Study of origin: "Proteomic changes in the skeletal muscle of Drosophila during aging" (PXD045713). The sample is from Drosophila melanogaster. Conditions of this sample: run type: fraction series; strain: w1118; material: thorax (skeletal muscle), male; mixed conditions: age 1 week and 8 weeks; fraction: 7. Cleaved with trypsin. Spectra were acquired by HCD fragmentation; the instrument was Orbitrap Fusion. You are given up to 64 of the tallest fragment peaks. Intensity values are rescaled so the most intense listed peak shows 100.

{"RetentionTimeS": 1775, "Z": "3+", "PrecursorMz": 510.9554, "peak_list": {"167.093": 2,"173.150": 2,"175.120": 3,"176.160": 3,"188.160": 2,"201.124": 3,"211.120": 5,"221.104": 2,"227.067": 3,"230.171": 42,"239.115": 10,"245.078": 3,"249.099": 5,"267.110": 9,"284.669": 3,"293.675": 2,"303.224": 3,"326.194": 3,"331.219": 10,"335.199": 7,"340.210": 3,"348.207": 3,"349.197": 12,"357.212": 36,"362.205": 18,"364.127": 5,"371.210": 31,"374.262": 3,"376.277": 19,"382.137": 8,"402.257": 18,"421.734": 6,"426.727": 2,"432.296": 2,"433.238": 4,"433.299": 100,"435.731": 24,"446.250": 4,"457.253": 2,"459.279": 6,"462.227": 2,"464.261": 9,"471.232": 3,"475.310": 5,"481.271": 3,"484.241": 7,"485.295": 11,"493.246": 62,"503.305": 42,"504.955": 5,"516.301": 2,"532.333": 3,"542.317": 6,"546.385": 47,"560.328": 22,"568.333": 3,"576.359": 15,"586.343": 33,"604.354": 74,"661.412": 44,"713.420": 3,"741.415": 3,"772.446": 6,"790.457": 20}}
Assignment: [TMT6plex]-TATTHEDLGK[TMT6plex], probability 99%
Error: -0.7 ppm
Bonds covered: 9 of 9
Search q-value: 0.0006
Precursor neutral mass: 1529.844 Da
Order taken from the database: none
Peak annotations: 211.120 internal TH-CO, 221.104 internal TH-H2O, 227.067 internal ED-H2O, 230.171 cleaved tag, 239.115 internal TH, 245.078 internal ED, 249.099 internal HE-H2O, 267.110 internal HE, 303.224 a1, 331.219 b1, 362.205 b5-H2O(2+), 364.127 internal HED-H2O, 371.210 b5(2+), 374.262 a2, 376.277 y1, 382.137 internal HED, 402.257 b2, 426.727 b6-H2O(2+), 433.299 y2, 435.731 b6(2+), 464.261 y6(2+), 475.310 a3, 484.241 b7-H2O(2+), 485.295 b3-H2O, 493.246 b7(2+), 503.305 b3, 504.955 prec-H2O(3+), 546.385 y3, 576.359 a4, 586.343 b4-H2O, 604.354 b4, 661.412 y4, 713.420 a5, 741.415 b5, 772.446 y5-H2O, 790.457 y5